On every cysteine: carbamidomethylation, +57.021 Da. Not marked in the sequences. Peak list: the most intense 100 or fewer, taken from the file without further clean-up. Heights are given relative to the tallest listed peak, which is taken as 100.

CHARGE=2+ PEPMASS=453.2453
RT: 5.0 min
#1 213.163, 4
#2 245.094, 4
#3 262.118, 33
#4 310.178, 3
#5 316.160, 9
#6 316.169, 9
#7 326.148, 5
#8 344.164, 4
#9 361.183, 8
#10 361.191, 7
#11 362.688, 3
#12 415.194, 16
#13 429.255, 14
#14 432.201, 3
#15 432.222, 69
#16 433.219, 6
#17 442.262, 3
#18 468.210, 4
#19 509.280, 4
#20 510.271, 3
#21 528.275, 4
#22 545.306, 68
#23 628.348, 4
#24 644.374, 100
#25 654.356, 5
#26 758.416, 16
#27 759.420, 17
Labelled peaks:
361.18  y3
432.22  y4
644.37  y6
758.42  y7
262.12  b2
361.19  b3
545.31  b5
415.19  y4-NH3
245.09  b2-NH3
344.16  b3-NH3
528.28  b5-NH3
Sequence: FNVLADAR
Confidence: 0.75

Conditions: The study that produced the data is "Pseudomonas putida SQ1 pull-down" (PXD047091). Taxon: Pseudomonas putida. Conditions of this sample: strain: SQ1; material: cell lysate; medium: sulfoquinovose; extract: streptavidin pull-down, on-bead digest. The digesting enzyme was trypsin. The experiment used Bruker Daltonics timsTOF series as its mass spectrometer.